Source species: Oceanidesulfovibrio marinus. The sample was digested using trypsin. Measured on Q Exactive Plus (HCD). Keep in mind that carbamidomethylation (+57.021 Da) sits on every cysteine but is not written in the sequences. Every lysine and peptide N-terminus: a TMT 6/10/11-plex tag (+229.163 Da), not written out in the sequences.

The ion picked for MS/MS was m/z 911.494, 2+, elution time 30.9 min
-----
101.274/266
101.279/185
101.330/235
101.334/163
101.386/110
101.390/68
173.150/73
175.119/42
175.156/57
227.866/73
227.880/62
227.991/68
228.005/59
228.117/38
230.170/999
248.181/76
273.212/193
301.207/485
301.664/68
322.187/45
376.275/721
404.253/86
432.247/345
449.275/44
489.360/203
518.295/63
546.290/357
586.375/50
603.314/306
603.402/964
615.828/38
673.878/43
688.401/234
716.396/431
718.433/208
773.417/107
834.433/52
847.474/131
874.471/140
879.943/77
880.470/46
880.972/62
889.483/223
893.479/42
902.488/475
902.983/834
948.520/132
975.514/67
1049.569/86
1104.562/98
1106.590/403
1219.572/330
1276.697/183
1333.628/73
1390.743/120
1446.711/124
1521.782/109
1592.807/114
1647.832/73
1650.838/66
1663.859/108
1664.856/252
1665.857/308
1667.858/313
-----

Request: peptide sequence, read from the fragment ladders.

The neutral mass of the precursor (m/z 911.494, 2+) is 1820.973 Da.

The y series is read from the C-terminus and starts from water plus a proton (19.018):
y1 376.275: +357.257 = K(+229.16)
y2 489.360: +113.085 = L/I
y3 603.402: +114.042 = N
y4 718.433: +115.031 = D
y5 847.474: +129.041 = E
y6 948.520: +101.046 = T
y7 1049.569: +101.049 = T
y8 1106.590: +57.021 = G
y10 1276.697: +170.107 = possibly A + V, or G + L/I
y11 1390.743: +114.046 = N
y12 1521.782: +131.039 = M
From the end of the y ladder to the whole peptide (MH+): 300.20 = A with the terminal +229.16

b fragments, read from the N-terminus, starting with one proton (1.007):
b1 301.207: +300.200 = A with the terminal +229.16
b2 432.247: +131.040 = M
b3 546.290: +114.043 = N
b4 603.314: +57.024 = G
b5 716.396: +113.082 = L/I
b6 773.417: +57.021 = G
b7 874.471: +101.054 = T
b8 975.514: +101.043 = T
b9 1104.562: +129.048 = E
b10 1219.572: +115.010 = D
b11 1333.628: +114.056 = N
b12 1446.711: +113.083 = L/I
Beyond the last b ion, up to the whole peptide (MH+, less water): 357.26 = K(+229.16)

We match the spectrum to AMNGIGTTEDNLK, calculated mass 1820.971 Da. Note that the steps do not separate L from I.

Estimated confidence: 0.99
Assignments: y1 at 376.275, y2 at 489.360, y3 at 603.402, y4 at 718.433, y5 at 847.474, y6 at 948.520, y7 at 1049.569, y8 at 1106.590, y10 at 1276.697, y11 at 1390.743, y12 at 1521.782, b1 at 301.207, b2 at 432.247, b3 at 546.290, b4 at 603.314, b5 at 716.396, b6 at 773.417, b7 at 874.471, b8 at 975.514, b9 at 1104.562, b10 at 1219.572, b11 at 1333.628, b12 at 1446.711, y3-NH3 at 586.375, a1 at 273.212, a2 at 404.253, a3 at 518.295, a5 at 688.401, precursor-H2O++ at 902.488, precursor-NH3++ at 902.983, cleaved tag at 230.170